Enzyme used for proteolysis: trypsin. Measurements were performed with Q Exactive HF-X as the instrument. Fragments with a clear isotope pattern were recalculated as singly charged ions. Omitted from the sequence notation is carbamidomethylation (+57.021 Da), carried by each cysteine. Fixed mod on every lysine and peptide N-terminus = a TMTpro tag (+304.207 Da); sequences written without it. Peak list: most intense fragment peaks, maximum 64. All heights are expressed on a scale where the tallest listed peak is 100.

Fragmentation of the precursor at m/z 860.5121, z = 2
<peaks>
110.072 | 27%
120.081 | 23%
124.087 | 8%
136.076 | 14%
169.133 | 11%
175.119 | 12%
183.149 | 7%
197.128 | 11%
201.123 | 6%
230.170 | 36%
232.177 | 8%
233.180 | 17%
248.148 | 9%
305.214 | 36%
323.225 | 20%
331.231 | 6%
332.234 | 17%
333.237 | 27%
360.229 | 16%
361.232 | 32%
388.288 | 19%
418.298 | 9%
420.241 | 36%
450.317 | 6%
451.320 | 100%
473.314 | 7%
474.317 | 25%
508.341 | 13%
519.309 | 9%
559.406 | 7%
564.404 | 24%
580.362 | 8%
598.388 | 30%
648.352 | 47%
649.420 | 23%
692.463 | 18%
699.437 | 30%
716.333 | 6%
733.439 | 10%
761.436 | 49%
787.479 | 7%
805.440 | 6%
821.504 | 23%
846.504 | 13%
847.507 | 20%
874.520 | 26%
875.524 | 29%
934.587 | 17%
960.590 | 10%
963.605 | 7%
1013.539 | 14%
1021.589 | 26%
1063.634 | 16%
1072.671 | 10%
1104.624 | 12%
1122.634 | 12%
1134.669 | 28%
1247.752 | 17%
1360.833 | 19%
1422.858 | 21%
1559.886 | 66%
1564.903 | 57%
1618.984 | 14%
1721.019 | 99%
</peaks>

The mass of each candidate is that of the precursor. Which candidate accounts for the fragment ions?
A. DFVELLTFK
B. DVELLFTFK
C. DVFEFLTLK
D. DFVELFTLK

B, namely DVELLFTFK.

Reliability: 0.99
Peak labels: immonium F = 120.081 | cleaved tag = 305.214 | b_1 = 420.241 | y_1 = 451.320 | b_2 = 519.309 | y_2 = 598.388 | b_3 = 648.352 | y_3 = 699.437 | a_4 = 733.439 | b_4 = 761.436 | y_4 = 846.504 | b_5 = 874.520 | b_5 13C = 875.524 | b_6 = 1021.589 | y_6 = 1072.671 | b_7-H2O = 1104.624 | b_7 = 1122.634